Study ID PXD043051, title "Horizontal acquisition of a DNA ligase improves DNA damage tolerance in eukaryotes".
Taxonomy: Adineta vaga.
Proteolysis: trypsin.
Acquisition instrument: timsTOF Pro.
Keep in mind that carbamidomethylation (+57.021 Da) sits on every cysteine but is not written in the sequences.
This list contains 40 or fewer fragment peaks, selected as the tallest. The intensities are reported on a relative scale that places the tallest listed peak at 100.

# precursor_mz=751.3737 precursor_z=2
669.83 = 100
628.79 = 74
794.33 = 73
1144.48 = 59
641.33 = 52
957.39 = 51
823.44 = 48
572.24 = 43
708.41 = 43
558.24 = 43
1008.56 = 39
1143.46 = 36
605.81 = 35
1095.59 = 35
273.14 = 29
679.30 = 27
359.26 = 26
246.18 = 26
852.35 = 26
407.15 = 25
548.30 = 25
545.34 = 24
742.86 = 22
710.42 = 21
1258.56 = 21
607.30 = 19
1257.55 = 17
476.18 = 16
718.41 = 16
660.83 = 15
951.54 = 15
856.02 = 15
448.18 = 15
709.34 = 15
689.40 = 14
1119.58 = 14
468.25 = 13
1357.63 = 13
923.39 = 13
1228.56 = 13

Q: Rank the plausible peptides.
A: YGADSGKDYWLVK
Conf.: 0.99
Next best: none

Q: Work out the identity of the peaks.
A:
mz,ion
246.18,y2
359.26,y3
407.15,b4
476.18,b5-18
545.34,y4
548.30,y9^2
572.24,b10^2
605.81,y10^2
628.79,b11^2
641.33,y11^2
660.83,y12-18^2
669.83,y12^2
679.30,b7
708.41,y5
742.86,p-17^2
794.33,b8
823.44,y6
951.54,y7
957.39,b9
1008.56,y8
1095.59,y9
1143.46,b10

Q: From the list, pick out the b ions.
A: b4, b7, b8, b9, b10 and b11.